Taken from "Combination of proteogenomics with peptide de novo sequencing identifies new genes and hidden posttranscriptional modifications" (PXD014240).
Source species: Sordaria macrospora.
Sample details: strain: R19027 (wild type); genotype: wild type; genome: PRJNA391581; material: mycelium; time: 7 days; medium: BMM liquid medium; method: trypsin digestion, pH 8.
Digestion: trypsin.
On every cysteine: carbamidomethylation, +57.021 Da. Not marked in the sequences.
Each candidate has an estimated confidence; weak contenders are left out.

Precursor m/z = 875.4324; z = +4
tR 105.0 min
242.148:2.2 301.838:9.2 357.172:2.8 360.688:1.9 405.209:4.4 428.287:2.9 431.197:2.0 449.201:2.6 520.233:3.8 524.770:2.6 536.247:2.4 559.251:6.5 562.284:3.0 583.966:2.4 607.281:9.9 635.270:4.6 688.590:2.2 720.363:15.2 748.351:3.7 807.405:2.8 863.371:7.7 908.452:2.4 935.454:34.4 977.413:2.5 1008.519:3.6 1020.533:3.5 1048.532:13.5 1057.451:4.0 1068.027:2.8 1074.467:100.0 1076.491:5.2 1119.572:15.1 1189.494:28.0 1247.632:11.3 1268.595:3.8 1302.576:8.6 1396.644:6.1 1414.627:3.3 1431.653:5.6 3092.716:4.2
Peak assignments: 242.148 [int(QI)]; 360.688 [b6++]; 405.209 [y3+]; 449.201 [int(YGID)]; 520.233 [y4+]; 524.770 [b9++]; 536.247 [b4+]; 607.281 [b5+]; 635.270 [y5+]; 720.363 [b6+]; 748.351 [y6+]; 807.405 [b7+]; 863.371 [y7+]; 935.454 [b8+]; 977.413 [y8+]; 1048.532 [b9+]; 1057.451 [y9-NH3+]; 1074.467 [y9+]; 1119.572 [b10+]; 1189.494 [y10+]; 1247.632 [b11+]; 1302.576 [y11+]
Best hit: RSYEALSQIAQFYGIDLIQLDPNDLDDTER [almost certain, 99%]
Mods: none
Calculated mass: 3497.6951 Da
Precursor mass error: +1.6 ppm
Share of listed intensity explained: 80%
Bond coverage: 17 of 29
Protein match: RNA helicase (SMACR_03227, A0A8S8ZZ79)
Location: 430-459
Order not fixed by the main ion series: R1-E4, F12-Q19, T28-R30